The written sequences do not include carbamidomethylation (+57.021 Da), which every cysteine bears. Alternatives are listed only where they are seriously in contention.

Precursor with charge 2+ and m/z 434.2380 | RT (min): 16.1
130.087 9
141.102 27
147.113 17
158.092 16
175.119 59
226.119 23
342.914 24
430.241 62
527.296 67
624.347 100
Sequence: GSVPPPSAR
ID confidence: very high
Mods: none; Chemical formula: C37H62N12O12; Calculated monoisotopic mass: 866.4610 Da; Matched intensity: 81%; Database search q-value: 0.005; Source protein: Ceruloplasmin (CP, F6PQ46); Residues: 499-507; Organism: Equus caballus
Peak assignments:
175.12 y1
430.24 y4
527.30 y5
624.35 y6
158.09 y1-NH3
226.12 b3-H2O

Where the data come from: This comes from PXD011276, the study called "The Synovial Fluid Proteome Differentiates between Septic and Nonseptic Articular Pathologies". Sample from Equus caballus. The sample: material: synovial fluid; health: osteochondrosis; extract: ProteoMiner low-abundance protein enrichment, on-bead tryptic digest. The digesting enzyme was trypsin. Acquisition instrument: Q Exactive.